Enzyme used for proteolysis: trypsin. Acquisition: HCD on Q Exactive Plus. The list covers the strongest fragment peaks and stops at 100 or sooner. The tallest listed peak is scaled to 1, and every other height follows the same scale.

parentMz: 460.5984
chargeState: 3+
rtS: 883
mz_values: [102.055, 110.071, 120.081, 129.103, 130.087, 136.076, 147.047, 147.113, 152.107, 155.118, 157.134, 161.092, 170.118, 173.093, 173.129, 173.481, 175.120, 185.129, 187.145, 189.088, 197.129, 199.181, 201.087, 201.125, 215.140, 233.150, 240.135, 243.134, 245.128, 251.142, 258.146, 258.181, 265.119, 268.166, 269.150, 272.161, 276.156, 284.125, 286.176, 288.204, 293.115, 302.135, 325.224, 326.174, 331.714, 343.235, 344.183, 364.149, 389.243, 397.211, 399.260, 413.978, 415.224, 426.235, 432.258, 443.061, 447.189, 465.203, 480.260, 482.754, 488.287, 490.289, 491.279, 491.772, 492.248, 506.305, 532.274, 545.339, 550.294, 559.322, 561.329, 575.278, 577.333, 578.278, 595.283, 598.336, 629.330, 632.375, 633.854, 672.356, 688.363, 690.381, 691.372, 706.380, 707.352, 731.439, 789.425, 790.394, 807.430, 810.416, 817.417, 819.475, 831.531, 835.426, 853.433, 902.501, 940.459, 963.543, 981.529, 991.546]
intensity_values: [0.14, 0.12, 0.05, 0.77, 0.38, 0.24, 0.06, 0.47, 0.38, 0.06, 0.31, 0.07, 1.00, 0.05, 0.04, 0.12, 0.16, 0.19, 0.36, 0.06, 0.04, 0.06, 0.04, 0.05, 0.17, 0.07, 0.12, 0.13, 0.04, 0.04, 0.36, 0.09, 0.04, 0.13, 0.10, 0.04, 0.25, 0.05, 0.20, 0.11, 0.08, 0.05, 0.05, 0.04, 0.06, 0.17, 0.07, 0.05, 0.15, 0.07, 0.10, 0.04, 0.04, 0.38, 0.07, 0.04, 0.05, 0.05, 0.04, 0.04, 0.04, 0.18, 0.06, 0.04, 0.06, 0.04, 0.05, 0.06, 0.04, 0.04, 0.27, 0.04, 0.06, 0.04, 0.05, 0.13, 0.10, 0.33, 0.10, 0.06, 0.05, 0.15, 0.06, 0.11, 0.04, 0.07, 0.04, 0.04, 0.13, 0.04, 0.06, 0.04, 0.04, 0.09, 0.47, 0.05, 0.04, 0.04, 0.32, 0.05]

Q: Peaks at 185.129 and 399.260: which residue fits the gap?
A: The spacing comes out at 214.131. That corresponds to lysine (K) with hydroxyisobutyrylation, residue mass 214.132.

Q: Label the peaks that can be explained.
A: {"E immonium": 102.055, "y1-H2O": 129.103, "y1-NH3": 130.087, "Y immonium": 136.076, "y1": 147.113, "a2": 157.134, "b2": 185.129, "y2-H2O": 258.146, "int ATL-H2O": 268.166, "y5-H2O++": 272.161, "y2": 276.156, "int EAT-H2O": 284.125, "int ATL": 286.176, "int EAT": 302.135, "int TLE-H2O": 326.174, "int TLE": 344.183, "int YEA": 364.149, "y3": 389.243, "b3": 399.260, "int YEAT": 465.203, "y8-NH3++": 482.754, "y4": 490.289, "int KYEA": 492.248, "y5": 561.329, "int AK[hydroxyisobutyryl]KY": 577.333, "y9++": 598.336, "y10++": 633.854, "y6-H2O": 672.356, "y7-H2O": 835.426, "y7": 853.433, "y8": 981.529, "b8": 991.546}

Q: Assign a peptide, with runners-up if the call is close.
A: LAK[hydroxyisobutyryl]KYEATLEK, probability 90%